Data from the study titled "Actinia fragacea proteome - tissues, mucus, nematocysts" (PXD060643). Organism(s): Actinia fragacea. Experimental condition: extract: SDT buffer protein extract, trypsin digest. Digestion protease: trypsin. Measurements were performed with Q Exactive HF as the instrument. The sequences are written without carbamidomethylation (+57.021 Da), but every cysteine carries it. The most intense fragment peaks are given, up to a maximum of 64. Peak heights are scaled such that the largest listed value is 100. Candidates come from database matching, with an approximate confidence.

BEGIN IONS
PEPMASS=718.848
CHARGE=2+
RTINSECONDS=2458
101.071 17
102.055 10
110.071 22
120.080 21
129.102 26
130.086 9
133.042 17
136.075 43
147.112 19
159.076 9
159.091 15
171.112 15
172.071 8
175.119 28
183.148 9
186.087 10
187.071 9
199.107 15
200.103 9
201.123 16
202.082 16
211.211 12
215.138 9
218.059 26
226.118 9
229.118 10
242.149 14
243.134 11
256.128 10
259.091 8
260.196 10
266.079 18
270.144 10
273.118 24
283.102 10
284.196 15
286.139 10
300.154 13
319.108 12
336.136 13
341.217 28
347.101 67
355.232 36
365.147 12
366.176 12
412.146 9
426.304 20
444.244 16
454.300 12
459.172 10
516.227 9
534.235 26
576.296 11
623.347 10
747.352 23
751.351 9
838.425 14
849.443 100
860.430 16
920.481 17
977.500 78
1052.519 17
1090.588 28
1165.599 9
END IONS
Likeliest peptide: CGELGAPESYVVR
Confidence: 0.99
Modified residues: only the fixed ones; Formula: C61H97N17O21S; Calculated monoisotopic mass: 1435.6766 Da; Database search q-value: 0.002; Protein: phosphoglucomutase (alpha-D-glucose-1,6-bisphosphate-dependent) (LOC116307973, A0A6P8J8R7); Location: 238-250; Neutral mass: 1435.681 Da; Order not shown by the fragments: C1-G2, P7-E8, S9-V12
Fragment matches: 102.055 imm(E), 133.042 a1, 136.075 imm(Y), 175.119 y1, 218.059 b2, 226.118 int. GAP, 242.149 int. LGA, 300.154 int. GEL, 319.108 a3, 347.101 b3, 623.347 y5, 849.443 y7, 920.481 y8, 977.500 y9, 1090.588 y10